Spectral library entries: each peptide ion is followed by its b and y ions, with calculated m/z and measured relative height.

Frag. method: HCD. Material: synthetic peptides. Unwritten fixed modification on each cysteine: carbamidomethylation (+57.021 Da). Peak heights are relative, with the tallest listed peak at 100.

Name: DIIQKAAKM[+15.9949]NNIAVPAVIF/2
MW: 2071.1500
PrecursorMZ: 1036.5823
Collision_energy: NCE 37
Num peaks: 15
166.086 11 y(1)
229.118 100 b(2)
279.170 18 y(2)
342.202 39 b(3)
470.261 18 b(4)
546.329 29 y(5)
598.356 9 b(5)
622.327 18 b(11)(2+)
669.393 43 b(6)
678.869 8 b(12)(2+)
714.387 12 b(13)(2+)
740.430 32 b(7)
868.525 8 b(8)
1015.560 6 b(9)
1129.603 6 b(10)

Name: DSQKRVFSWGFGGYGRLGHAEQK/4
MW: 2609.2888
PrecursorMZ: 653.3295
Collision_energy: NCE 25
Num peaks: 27
147.113 31 y(1)
203.066 6 b(2)
275.171 23 y(2)
431.233 12 b(7)(2+)
459.220 6 b(4)
473.909 9 y(13)(3+)
475.251 8 y(4)
539.260 8 b(14)(3+)
554.943 7 y(15)(3+)
567.788 19 b(9)(2+)
579.804 9 y(10)(2+)
596.299 15 b(10)(2+)
610.301 8 b(16)(3+)
636.826 75 y(12)(2+)
647.995 17 b(17)(3+)
669.833 10 b(11)(2+)
710.360 39 y(13)(2+)
712.689 8 b(19)(3+)
718.033 11 y(19)(3+)
736.368 10 b(20)(3+)
738.871 100 y(14)(2+)
760.731 17 y(20)(3+)
779.382 68 b(21)(3+)
822.068 22 b(22)(3+)
831.910 22 y(15)(2+)
832.428 30 y(22)(3+)
875.426 23 y(16)(2+)

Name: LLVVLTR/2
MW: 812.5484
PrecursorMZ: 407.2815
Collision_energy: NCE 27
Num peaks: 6
175.119 19 y(1)
227.175 65 b(2)
389.251 22 y(3)
488.319 71 y(4)
587.388 100 y(5)
700.472 19 y(6)

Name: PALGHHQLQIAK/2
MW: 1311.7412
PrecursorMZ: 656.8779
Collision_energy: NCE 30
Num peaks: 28
147.113 21 y(1)
169.097 26 b(2)
218.150 33 y(2)
282.181 8 b(3)
331.234 16 y(3)
371.193 4 b(7)(2+)
427.735 9 b(8)(2+)
459.293 8 y(4)
476.262 21 b(5)
487.780 13 y(8)(2+)
491.764 100 b(9)(2+)
516.291 13 y(9)(2+)
548.307 34 b(10)(2+)
572.377 13 y(5)
572.833 33 y(10)(2+)
583.825 20 b(11)(2+)
608.352 17 y(11)(2+)
613.320 19 b(6)
700.435 12 y(6)
741.379 10 b(7)
837.494 32 y(7)
854.463 19 b(8)
974.553 9 y(8)
982.522 29 b(9)
1031.574 21 y(9)
1095.606 19 b(10)
1144.659 4 y(10)
1166.643 14 b(11)

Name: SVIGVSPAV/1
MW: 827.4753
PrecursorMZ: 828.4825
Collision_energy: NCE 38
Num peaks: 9
118.086 4 y(1)
187.108 79 b(2)
189.123 23 y(2)
286.176 100 y(3)
300.192 16 b(3)
357.213 62 b(4)
373.208 34 y(4)
456.282 4 b(5)
543.314 1 b(6)

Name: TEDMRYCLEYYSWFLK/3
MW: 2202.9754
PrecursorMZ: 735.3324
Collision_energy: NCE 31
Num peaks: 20
147.113 69 y(1)
231.098 68 b(2)
260.197 48 y(2)
346.124 20 b(3)
407.265 47 y(3)
478.684 12 b(7)(2+)
535.226 6 b(8)(2+)
593.345 29 y(4)
633.266 14 b(5)
680.377 74 y(5)
843.440 78 y(6)
929.936 39 y(13)(2+)
956.360 42 b(7)
987.450 100 y(14)(2+)
1006.503 69 y(7)
1051.971 21 y(15)(2+)
1069.444 18 b(8)
1135.546 30 y(8)
1198.487 55 b(9)
1248.630 6 y(9)